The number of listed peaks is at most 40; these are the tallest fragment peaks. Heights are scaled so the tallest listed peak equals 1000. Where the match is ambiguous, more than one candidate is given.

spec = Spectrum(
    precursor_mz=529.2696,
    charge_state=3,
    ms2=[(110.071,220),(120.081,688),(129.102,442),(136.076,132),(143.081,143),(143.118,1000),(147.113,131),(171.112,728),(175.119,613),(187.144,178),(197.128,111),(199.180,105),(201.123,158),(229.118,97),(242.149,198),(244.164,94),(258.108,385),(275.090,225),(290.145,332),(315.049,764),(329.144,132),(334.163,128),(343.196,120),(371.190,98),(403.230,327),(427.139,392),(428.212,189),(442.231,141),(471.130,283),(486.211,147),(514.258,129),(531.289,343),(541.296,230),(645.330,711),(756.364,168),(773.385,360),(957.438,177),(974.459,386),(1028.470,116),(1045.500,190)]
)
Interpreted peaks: 143.081 -> internal AA, 143.118 -> a2, 171.112 -> b2, 175.119 -> y1, 201.123 -> internal DL-CO, 229.118 -> internal DL, 242.149 -> b3, 258.108 -> internal AAD, 290.145 -> y2, 329.144 -> internal AAAD, 371.190 -> internal AADL, 403.230 -> y3, 428.212 -> b5, 514.258 -> y4-NH3, 531.289 -> y4, 541.296 -> b6, 645.330 -> y5, 756.364 -> y6-NH3, 773.385 -> y6, 957.438 -> y8-NH3, 974.459 -> y8, 1028.470 -> y9-NH3, 1045.500 -> y9
Ranking:
  VAAADLASNQNQLDR	confident
Modifications: none
Elemental formula: C64H108N22O25
Backbone bonds with an ion: 11 of 14
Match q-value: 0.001
Source protein: 12S seed storage protein CRB (CRB, P15456)
Location: 165-179
Measured neutral mass: 1584.787 Da
Peptide ends: one end was not made by the enzyme
Residues the ladder does not order: V1-A2, A4-D5, S8-N9

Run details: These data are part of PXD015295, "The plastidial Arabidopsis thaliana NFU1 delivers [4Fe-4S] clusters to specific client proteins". This one is from Arabidopsis thaliana. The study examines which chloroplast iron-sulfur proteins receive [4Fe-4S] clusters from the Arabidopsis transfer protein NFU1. Sample conditions: material: seedlings; time: 14 days; extract: anti-GFP co-immunoprecipitate. The protease used was trypsin. Instrument of acquisition: Q Exactive. Fragment peaks have been charge-reduced to 1+ wherever their charge could be determined.